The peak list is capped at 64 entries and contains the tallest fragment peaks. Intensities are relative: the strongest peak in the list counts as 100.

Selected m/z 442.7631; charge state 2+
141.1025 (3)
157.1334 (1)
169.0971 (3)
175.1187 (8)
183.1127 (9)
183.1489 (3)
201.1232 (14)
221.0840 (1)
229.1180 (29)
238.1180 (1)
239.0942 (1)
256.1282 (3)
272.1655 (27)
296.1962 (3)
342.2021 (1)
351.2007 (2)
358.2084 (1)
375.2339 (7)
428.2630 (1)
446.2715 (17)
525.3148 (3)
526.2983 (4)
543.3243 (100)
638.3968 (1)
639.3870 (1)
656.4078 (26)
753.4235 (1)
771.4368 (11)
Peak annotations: y5 (543.3243); b2 (229.1180); y5 2+ (272.1655); y6 (656.4078); y4 (446.2715); a2 (201.1232); y7 (771.4368); y1 (175.1187); y3 (375.2339); y5-NH3 (526.2983); y5-H2O (525.3148); internal PA (169.0971); internal PAS (256.1282); internal PA-CO (141.1025); y7-H2O (753.4235); y3-NH3 (358.2084); internal PAS-H2O (238.1180); y6-NH3 (639.3870); y6-H2O (638.3968); y4-H2O (428.2630); b3 (342.2021)
Suggested sequence: IDLPASLR - 0.99
Formula: C39H69N11O12
Theoretical neutral mass: 883.5127 Da
Error: -1.2 ppm
Matched intensity: 93%
Backbone bonds with an ion: 6 of 7
Neutral mass: 883.512 Da
Order not fixed by the main ion series: S6-L7

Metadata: Species of origin: Homo sapiens. How were the ions fragmented? By HCD.